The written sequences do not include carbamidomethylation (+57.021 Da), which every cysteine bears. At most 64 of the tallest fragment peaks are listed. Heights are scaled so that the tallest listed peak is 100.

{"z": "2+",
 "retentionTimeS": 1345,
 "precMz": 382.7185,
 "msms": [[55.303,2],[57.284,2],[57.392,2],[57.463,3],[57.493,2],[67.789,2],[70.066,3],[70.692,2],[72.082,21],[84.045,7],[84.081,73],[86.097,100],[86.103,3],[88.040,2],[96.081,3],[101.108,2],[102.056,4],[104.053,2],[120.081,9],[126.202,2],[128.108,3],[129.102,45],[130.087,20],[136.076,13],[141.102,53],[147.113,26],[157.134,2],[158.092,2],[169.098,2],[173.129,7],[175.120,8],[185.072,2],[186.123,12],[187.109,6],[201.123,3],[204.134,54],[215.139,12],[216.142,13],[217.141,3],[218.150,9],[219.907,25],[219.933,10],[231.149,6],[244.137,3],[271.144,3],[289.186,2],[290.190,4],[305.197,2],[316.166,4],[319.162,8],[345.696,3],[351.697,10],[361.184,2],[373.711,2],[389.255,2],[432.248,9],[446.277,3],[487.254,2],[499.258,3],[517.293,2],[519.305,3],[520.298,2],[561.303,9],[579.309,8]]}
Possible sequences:
#1 GKDLFGK (80%)
Neutral mass: 763.422 Da
Peak assignments: Imm-K-NH3 at 84.081 | Imm-L/I at 86.097 | Imm-D at 88.040 | Imm-K at 101.108 | Imm-F at 120.081 | y1-H2O+ at 129.102 | y1-NH3+ at 130.087 | y1+ at 147.113 | b2-NH3+ at 169.098 | b2+ at 186.123 | y2-NH3+ at 187.109 | y2+ at 204.134 | y6-NH3++ at 345.696 | precursor-H2O++ at 373.711 | y4-H2O+ at 446.277 | b5+ at 561.303 | y5+ at 579.309

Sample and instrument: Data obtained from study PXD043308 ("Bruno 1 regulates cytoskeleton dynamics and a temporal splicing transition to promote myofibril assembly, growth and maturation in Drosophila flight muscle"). Taxonomy: Drosophila melanogaster. The proteins were cleaved with trypsin. The measurements used Q Exactive HF as the mass spectrometer and HCD for fragmentation.